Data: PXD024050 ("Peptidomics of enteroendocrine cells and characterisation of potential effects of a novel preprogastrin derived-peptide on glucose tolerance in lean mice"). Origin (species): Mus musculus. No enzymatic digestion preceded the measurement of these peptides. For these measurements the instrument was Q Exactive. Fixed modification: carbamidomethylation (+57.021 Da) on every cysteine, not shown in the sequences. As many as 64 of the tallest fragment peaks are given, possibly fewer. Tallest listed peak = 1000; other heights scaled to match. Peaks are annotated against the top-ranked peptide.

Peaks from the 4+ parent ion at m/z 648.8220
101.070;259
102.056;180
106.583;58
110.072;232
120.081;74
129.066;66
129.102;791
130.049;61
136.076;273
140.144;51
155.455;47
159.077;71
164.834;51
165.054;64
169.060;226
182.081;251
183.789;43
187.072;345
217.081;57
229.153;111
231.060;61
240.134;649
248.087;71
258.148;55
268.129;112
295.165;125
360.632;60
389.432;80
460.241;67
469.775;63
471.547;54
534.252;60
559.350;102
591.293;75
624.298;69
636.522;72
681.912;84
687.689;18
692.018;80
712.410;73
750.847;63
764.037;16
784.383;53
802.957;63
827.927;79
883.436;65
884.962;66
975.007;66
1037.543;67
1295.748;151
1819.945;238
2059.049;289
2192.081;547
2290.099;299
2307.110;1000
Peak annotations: y1 +Y 182.081, y2 +I 295.165, y9 1037.543, y16 1819.945, y17 2+ +E 975.007, y19 +DQ 2192.081, y20 +D 2307.110, b2 +EG 187.072, y18-H2O 2059.049, y20-NH3 2290.099, b2-H2O 169.060, b3-H2O 268.129, a1 102.056, a2 159.077, a3 258.148, ES internal 217.081, DD internal 231.060, Q immonium 101.070, Y immonium 136.076
Potential peptides:
1. EGVDDQESLRPSNQQASKEAKIY 0.90
Theoretical neutral mass: 2591.2463 Da | Precursor error: +4.8 ppm | Cleavages seen: 8 of 22 | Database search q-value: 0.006 | From protein: Secretogranin-1 (Chgb, P16014) | Protein positions: 131-153 | Organism: Mus musculus | Precursor neutral mass: 2591.259 Da | Order not shown by the fragments: E1-G2, D5-Q6, S8-Q14, Q15-K21